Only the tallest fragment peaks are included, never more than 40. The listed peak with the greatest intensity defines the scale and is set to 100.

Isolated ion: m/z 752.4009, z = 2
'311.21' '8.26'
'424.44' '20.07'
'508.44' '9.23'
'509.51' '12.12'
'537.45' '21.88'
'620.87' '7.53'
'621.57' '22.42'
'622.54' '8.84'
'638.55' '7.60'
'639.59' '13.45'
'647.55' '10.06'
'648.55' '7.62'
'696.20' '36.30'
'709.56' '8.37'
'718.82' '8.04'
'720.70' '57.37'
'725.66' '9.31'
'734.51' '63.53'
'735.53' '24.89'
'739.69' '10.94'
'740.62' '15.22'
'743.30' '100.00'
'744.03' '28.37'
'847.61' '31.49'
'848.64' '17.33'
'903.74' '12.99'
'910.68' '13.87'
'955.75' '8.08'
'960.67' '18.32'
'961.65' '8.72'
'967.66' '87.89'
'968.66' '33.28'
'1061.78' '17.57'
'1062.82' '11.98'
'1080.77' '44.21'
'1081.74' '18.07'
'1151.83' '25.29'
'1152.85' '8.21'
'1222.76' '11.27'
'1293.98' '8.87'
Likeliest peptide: LPAAAIGDM(ox)VMATVK (prob. 95%) / LPAAAIGDMVM(ox)ATVK (prob. 5%)
Positional isomers that this scan does not fully resolve.
Chemical formula: C65H114N16O20S2
Calculated monoisotopic mass: 1502.7837 Da
Mass error: +2.4 ppm
Intensity explained: 54%
Cleavages seen: 10 of 14
Protein: 60S ribosomal protein L23 (SELMODRAFT_165708, D8QW43)
Location: 52-66
Observed mass: 1502.787 Da
Order not shown by the fragments: M11-K15
Fragment annotation (top candidate): 743.30 (parent-H2O^2+), 967.66 (y9), 1080.77 (y10), 696.20 (y14^2+), 968.66 (y9 M+1), 1151.83 (y11), 537.45 (b6), 424.44 (b5), 1081.74 (y10 M+1), 910.68 (y8), 509.51 (a6), 1222.76 (y12), 647.55 (y13^2+), 1293.98 (y13), 709.56 (b8), 1152.85 (y11 M+1), 955.75 (b10), 648.55 (y6), 638.55 (y13-H2O^2+)

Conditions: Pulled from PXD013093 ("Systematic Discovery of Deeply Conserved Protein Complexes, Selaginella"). The specimen is from Selaginella moellendorffii. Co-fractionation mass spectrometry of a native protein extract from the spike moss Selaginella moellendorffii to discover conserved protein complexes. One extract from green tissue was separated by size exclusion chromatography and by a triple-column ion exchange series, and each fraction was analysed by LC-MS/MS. The sample: run type: fraction series; material: green tissue; extract: native protein extract, size exclusion chromatography; fraction: SEC fraction 04. The proteins were cleaved with trypsin. Analysis was carried out on Orbitrap Fusion Lumos. Fragment m/z values are accurate only to about 0.5.